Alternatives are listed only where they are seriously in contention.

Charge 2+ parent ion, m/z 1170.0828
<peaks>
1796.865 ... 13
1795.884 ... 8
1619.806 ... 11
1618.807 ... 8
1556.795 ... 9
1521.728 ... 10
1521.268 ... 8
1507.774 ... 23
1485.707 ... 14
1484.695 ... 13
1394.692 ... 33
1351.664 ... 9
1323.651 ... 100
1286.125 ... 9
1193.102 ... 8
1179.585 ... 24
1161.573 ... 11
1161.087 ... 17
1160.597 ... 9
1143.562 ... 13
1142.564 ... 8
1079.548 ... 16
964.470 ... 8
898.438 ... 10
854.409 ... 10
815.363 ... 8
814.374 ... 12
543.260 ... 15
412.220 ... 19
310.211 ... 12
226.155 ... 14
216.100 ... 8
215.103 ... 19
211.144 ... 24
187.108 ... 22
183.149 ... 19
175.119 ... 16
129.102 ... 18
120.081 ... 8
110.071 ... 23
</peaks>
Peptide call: ALCNTETVLAPFPAGTMNVFSR (good)
Modified residues: none
Chemical formula: C103H163N27O31S2
Calculated mass: 2338.1450 Da
Matched intensity: 40%
Bonds covered: 5 of 21
Source protein: Diacylglycerol kinase catalytic region (Amuc_1643, B2UM19)
Residues: 71-92
Precursor neutral mass: 2338.151 Da
Labelled peaks:
175.119  y1
854.409  y7
1323.651  y12
1394.692  y13
1507.774  y14
964.470  y9-H2O
814.374  b8-H2O
815.363  b8-NH3
1161.087  prec-H2O 2+
1161.573  prec-NH3 2+
216.100  internal NT
120.081  immonium F

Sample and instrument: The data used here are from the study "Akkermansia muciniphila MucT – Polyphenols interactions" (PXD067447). The origin of the sample is Akkermansia muciniphila ATCC BAA-835. Sample details: strain: MucT (ATCC BAA-835); material: cells; medium: basal medium; treatment: vehicle control; time: 12 h. Protein cleavage by trypsin. Instrument = Orbitrap Exploris 480; fragmentation = HCD.